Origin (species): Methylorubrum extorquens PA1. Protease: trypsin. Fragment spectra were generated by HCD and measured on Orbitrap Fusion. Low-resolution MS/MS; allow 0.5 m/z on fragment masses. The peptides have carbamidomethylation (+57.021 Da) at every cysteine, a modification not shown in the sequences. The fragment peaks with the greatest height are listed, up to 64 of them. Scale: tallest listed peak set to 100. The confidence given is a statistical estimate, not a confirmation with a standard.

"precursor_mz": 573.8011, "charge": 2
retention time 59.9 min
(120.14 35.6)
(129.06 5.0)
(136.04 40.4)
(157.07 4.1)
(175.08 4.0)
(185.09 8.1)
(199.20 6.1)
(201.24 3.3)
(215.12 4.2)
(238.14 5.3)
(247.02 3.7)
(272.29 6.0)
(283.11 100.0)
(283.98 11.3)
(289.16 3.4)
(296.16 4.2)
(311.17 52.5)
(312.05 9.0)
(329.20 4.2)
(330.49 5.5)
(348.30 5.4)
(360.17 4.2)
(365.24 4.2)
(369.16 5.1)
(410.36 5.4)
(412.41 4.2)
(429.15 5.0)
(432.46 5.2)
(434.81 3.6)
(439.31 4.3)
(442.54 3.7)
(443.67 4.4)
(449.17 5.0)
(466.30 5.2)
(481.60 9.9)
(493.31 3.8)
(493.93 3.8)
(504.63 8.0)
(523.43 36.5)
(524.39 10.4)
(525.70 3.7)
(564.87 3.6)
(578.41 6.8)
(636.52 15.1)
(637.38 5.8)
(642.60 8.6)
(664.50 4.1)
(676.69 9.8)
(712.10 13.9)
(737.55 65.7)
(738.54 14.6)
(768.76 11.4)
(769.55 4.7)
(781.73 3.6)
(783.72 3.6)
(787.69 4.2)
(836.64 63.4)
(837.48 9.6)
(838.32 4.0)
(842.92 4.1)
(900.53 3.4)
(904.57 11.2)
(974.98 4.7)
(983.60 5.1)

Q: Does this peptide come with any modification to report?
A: No, nothing to report.

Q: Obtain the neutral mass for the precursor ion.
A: Subtract 1.00728 from the m/z and multiply the result by 2: 1145.588 Da.

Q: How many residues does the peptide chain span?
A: 9 amino acid residues.

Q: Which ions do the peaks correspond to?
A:
289.16	y2 +NR
523.43	y4 +YA
636.52	y5 +L
737.55	y6 +T
836.64	y7 +V
983.60	y8 +F
311.17	b2 +YF
410.36	b3 +V
787.69	b6 +TLY
272.29	y2-NH3
493.31	b4-H2O
283.11	a2
120.14	F immonium
524.39	y4 M+1
637.38	y5 M+1
738.54	y6 M+1
837.48	y7 M+1

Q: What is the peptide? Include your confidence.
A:
- YFVTLYANR	almost certain, 99%